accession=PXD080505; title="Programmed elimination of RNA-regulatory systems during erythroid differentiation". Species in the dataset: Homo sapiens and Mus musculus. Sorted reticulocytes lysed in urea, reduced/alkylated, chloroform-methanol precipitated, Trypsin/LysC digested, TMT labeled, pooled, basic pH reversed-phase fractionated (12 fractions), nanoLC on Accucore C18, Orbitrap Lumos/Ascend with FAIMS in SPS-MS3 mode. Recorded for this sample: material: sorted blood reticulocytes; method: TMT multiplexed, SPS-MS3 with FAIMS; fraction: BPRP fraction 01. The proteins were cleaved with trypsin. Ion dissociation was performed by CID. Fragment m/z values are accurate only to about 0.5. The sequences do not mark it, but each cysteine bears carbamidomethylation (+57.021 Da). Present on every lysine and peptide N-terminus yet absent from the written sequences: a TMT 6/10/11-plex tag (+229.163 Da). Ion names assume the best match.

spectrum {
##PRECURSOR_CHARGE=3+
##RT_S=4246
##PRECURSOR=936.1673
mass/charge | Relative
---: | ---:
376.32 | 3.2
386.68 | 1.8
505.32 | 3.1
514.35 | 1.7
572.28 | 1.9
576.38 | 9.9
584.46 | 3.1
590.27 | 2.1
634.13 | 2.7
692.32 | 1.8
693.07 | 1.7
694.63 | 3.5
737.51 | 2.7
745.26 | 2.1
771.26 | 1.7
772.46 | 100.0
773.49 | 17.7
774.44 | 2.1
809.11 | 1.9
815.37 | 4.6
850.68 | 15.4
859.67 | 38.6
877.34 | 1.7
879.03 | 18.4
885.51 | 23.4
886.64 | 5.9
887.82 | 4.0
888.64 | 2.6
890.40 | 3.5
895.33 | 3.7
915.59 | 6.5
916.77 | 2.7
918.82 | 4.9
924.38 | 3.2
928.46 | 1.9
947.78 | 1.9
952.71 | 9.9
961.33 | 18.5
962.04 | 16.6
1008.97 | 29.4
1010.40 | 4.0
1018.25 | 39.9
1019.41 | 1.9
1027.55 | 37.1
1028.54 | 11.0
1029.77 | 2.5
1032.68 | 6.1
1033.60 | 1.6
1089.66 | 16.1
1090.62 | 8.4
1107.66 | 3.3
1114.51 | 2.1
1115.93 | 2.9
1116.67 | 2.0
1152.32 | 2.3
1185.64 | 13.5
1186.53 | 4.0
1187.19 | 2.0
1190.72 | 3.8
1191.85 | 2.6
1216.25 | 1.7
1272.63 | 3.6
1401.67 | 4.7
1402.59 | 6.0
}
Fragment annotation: 376.32 = y1+, 505.32 = y2+, 572.28 = b3+, 576.38 = y3+, 772.46 = y5+, 773.49 = y5+ isotope, 815.37 = b5+, 850.68 = b14-H2O++, 859.67 = b14++, 879.03 = b15-H2O++, 885.51 = y6+, 886.64 = y6+ isotope, 890.40 = y15++, 928.46 = b6+, 952.71 = b16-H2O++, 961.33 = b16++, 1008.97 = b17-H2O++, 1018.25 = b17++, 1027.55 = b7+, 1028.54 = b7+ isotope, 1032.68 = y7+, 1033.60 = y7+ isotope, 1089.66 = y8+, 1090.62 = y8+ isotope, 1114.51 = b8+, 1185.64 = b9+, 1186.53 = b9+ isotope, 1190.72 = y9+, 1191.85 = y9+ isotope, 1272.63 = b10+, 1401.67 = b11+
First choice: VDQNELVSASESQTGFLPVAEK 99%
Modified residues: only the fixed ones; Elemental formula: C117[13C]8H202N28[15N]2O42; Precursor error: -0.0 ppm; Matched intensity: 81%; Cleavages seen: 16 of 21; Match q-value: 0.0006; Measured neutral mass: 2805.480 Da; Order not fixed by the main ion series: V1-Q3, N4-E5, S12-Q13, P18-V19